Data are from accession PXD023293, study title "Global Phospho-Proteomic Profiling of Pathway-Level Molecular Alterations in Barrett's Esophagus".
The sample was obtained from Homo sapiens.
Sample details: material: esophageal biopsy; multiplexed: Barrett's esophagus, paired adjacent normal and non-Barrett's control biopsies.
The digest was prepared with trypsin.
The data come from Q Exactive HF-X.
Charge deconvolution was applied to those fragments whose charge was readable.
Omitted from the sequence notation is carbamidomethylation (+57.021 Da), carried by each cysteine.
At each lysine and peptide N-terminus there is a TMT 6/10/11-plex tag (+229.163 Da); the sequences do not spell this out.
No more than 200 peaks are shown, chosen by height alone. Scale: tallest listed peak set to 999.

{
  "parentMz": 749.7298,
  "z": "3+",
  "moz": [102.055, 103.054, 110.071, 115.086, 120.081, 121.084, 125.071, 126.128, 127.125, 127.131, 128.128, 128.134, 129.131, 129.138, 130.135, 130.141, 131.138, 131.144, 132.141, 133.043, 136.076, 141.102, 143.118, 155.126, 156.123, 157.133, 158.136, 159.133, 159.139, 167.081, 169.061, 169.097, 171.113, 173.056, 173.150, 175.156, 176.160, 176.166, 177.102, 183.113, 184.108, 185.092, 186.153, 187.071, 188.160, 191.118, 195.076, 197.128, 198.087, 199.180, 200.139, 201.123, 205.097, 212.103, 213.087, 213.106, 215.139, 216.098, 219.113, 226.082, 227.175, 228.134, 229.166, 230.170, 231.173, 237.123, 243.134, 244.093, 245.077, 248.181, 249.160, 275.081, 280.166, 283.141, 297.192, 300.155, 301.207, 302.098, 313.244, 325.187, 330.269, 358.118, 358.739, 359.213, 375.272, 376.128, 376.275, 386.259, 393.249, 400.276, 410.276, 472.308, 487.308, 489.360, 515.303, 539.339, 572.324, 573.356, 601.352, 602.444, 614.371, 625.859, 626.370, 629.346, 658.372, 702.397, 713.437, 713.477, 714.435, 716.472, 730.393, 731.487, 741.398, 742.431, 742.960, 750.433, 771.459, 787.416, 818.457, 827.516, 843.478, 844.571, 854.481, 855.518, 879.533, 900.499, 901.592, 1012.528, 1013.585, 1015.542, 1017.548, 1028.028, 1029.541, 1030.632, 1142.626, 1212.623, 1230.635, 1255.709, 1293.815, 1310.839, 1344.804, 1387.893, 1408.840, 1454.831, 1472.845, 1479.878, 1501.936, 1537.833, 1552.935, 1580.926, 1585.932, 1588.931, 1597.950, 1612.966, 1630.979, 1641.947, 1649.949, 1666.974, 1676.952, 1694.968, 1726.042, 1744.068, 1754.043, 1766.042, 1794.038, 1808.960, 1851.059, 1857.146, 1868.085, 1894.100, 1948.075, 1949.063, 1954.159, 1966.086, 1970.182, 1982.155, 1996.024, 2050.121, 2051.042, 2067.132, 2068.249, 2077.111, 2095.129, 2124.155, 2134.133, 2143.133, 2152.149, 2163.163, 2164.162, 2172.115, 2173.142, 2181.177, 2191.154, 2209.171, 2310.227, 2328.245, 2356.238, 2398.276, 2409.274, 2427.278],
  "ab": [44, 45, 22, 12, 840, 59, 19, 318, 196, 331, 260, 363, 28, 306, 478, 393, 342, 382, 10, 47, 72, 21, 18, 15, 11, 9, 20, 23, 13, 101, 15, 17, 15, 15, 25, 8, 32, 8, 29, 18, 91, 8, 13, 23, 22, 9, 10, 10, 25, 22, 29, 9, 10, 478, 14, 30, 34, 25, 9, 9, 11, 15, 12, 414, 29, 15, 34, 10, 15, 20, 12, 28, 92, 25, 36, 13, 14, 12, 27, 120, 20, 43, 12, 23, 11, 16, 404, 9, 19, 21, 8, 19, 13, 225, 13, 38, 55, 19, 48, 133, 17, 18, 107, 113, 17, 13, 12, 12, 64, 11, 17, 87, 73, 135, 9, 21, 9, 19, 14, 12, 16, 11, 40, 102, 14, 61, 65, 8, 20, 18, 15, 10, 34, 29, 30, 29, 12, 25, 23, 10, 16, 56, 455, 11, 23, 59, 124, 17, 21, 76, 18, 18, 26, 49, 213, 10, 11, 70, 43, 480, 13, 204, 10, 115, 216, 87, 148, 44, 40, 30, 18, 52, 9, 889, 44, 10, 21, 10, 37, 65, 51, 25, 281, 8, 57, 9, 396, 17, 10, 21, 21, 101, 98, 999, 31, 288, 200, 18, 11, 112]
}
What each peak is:
* 376.275 = y1+ +K
* 539.339 = y2+ +Y
* 626.370 = y3+ +S
* 741.398 = y4+ +D
* 854.481 = y5+ +I
* 1017.548 = y6+ +Y
* 301.207 = b1+ +A
* 400.276 = b2+ +V
* 572.324 = b4+ +GD
* 629.346 = b5+ +G
* 742.431 = b6+ +I
* 855.518 = b7+ +L
* 1015.542 = b8+ +C
* 1230.635 = b10+ +NT
* 1212.623 = b10-H2O+
* 601.352 = a5+
* 714.435 = a6+
* 827.516 = a7+
* 133.043 = imm(C(cam))
* 136.076 = imm(Y)
* 230.170 = cleaved tag
* 126.128 = reporter
* 127.125 = reporter
* 127.131 = reporter
* 128.128 = reporter
* 128.134 = reporter
* 129.131 = reporter
* 129.138 = reporter
* 130.135 = reporter
* 130.141 = reporter
* 131.138 = reporter
* 131.144 = reporter
* 132.141 = reporter 13C
* 231.173 = cleaved tag 13C
Suggested sequence: AVGDGILCNTYIDSYK
Estimated confidence: good
Mods: only the fixed ones
Elemental formula: C94[13C]8H161N21[15N]2O31S
Monoisotopic mass: 2246.1659 Da
Mass error: +0.8 ppm
Bonds covered: 13 of 15
Protein: Programmed cell death protein 4 (PDCD4, Q53EL6)
Residues: 268-283
Residues the ladder does not order: G3-D4, N9-T10